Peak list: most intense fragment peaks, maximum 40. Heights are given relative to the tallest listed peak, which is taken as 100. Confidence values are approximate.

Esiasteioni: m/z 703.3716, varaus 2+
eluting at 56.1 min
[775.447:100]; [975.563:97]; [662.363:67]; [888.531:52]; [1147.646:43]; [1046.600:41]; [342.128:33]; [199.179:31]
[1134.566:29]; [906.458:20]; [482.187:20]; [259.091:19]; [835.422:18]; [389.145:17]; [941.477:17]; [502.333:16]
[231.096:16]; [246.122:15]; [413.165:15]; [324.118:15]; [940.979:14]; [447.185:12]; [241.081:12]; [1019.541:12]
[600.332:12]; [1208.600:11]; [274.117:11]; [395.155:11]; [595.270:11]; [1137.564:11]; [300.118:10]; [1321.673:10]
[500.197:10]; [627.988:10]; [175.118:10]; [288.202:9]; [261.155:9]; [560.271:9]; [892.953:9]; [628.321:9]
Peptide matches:
#1 EETASLLC[Carbamidomethyl]TLIR [0.99]
Monoisotopic mass: 1404.7283 Da; Precursor mass error: +0.3 ppm; Matched intensity: 61%; Protein: Serine/threonine-protein kinase TOR1 (TOR1, P35169); Position in protein: 728-739; Species: Saccharomyces cerevisiae
Ions assigned:
[775.447:100] <y6>; [975.563:97] <y8>; [662.363:67] <y5>; [888.531:52] <y7>; [1147.646:43] <y10>; [1046.600:41] <y9>; [342.128:33] <b3-18>; [199.179:31] <?>
[1134.566:29] <?>; [906.458:20] <?>; [482.187:20] <?>; [259.091:19] <b2>; [835.422:18] <?>; [389.145:17] <?>; [941.477:17] <?>; [502.333:16] <y4>
[231.096:16] <a2>; [246.122:15] <?>; [413.165:15] <b4-18>; [324.118:15] <?>; [940.979:14] <?>; [447.185:12] <?>; [241.081:12] <b2-18>; [1019.541:12] <?>
[600.332:12] <?>; [1208.600:11] <?>; [274.117:11] <?>; [395.155:11] <?>; [595.270:11] <?>; [1137.564:11] <?>; [300.118:10] <?>; [1321.673:10] <?>
[500.197:10] <b5-18>; [627.988:10] <?>; [175.118:10] <y1>; [288.202:9] <y2>; [261.155:9] <?>; [560.271:9] <?>; [892.953:9] <?>; [628.321:9] <?>
Likely also present: SWDLAMDEVLTK/2 at m/z 704.34, with b2 274.117, b3 389.145, y7 835.422, y8 906.458, y9 1019.541, y10 1134.566

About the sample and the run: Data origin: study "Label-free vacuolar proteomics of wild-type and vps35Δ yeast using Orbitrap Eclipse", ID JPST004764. The sample is from Saccharomyces cerevisiae. Conditions of this sample: strain: BY4741; material: isolated vacuoles; genotype: vps35 deletion; time: stationary phase. Digest: trypsin. Data were collected with HCD fragmentation on Orbitrap Eclipse.